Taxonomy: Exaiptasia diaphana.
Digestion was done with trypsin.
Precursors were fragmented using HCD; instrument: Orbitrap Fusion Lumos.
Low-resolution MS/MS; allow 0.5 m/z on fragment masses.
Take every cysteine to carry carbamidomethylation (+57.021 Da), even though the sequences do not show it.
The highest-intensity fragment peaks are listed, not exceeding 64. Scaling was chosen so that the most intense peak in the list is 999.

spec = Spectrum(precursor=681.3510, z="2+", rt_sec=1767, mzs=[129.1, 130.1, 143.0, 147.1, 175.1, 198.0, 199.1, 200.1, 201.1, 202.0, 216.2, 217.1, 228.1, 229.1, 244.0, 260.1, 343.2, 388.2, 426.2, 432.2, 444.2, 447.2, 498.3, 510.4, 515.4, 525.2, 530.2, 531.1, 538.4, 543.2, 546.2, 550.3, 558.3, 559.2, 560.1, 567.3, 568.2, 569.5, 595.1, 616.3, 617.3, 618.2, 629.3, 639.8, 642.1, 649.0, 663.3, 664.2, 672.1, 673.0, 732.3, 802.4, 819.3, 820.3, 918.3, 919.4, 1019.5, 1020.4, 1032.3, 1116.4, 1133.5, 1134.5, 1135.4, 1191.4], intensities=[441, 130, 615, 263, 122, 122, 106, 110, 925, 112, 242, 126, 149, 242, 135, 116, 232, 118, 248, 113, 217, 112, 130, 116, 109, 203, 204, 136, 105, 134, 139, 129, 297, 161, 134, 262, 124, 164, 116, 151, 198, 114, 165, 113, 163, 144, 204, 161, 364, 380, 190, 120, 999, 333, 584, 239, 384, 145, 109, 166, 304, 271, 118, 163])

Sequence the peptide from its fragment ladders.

The neutral mass calculated from the precursor m/z 681.3510 and charge 2+ is 1360.687 Da.

y series read C-terminus first; origin at water plus a proton (19.018):
y1 147.1: +128.1 = K/Q
y2 260.1: +113.0 = L/I
y3 388.2: +128.1 = K/Q
y5 617.3: +229.1 = tentatively D + N, or K/Q + T, order unknown
y6 732.3: +115.0 = D
y7 819.3: +87.0 = S
y8 918.3: +99.0 = V
y9 1019.5: +101.2 = T
y10 1133.5: +114.0 = N
The whole peptide (MH+) lies 228.2 above the last y ion, matching tentatively D + L/I, or E + V, or M + P, or N + N, order unknown

b series read N-terminus first; origin at a proton (1.007):
b2 229.1: +228.1 = tentatively D + L/I, or E + V, or M + P, or N + N, order unknown
b3 343.2: +114.1 = N
b4 444.2: +101.0 = T
b5 543.2: +99.0 = V

Sequence with mass gaps: <gap 228.1>NTVSD<gap 229.1>(K/Q)L(K/Q). L = Leu or Ile.

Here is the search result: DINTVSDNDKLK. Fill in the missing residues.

- DI: calculated 228.111, observed 228.1
- ND: calculated 229.070, observed 229.1
Its calculated mass is 1360.683 Da, and the precursor gives 1360.687.

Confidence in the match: almost certain, 99%
Assignments: 129.1 (y1-18), 147.1 (y1), 201.1 (a2), 229.1 (b2), 260.1 (y2), 343.2 (b3), 388.2 (y3), 426.2 (b4-18), 444.2 (b4), 510.4 (y9^2), 525.2 (b5-18), 543.2 (b5), 567.3 (y10^2), 617.3 (y5), 672.1 (p-18^2), 732.3 (y6), 802.4 (y7-17), 819.3 (y7), 820.3 (y7 iso1), 918.3 (y8), 919.4 (y8 iso1), 1019.5 (y9), 1020.4 (y9 iso1), 1133.5 (y10), 1134.5 (y10 iso1)